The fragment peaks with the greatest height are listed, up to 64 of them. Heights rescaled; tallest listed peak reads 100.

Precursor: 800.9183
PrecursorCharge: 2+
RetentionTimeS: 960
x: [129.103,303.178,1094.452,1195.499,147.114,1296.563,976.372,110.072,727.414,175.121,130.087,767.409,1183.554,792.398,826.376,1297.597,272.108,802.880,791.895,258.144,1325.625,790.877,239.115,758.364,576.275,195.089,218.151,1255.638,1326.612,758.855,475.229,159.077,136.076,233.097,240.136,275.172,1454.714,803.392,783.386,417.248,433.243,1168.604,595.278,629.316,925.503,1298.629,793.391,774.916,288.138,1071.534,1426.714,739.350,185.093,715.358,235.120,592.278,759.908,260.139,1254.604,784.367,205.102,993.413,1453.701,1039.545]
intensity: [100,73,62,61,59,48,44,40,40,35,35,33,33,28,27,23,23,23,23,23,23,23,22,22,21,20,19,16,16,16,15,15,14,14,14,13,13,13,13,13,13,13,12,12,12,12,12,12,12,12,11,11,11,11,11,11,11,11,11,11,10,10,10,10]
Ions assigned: y1 +K at 147.114; y2 +A at 218.151; y4 +SQ at 433.243; b6 at 727.414; b8 +PT at 925.503; b9 +N at 1039.545; b10 +E at 1168.604; b11 +S at 1255.638; b13 +QA at 1454.714; y1-H2O at 129.103; y1-NH3 at 130.087; y13-H2O at 1426.714; precursor-NH3++ at 792.398
Proposed peptides:
  RLLETNPTNESQAK (prob. 0.99)
Modifications: none | Calculated monoisotopic mass: 1599.8216 Da | Precursor error: +0.2 ppm | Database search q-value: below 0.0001 | Order not shown by the fragments: R1-N6, P7-T8

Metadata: The digesting enzyme was trypsin. The data were collected using HCD fragmentation.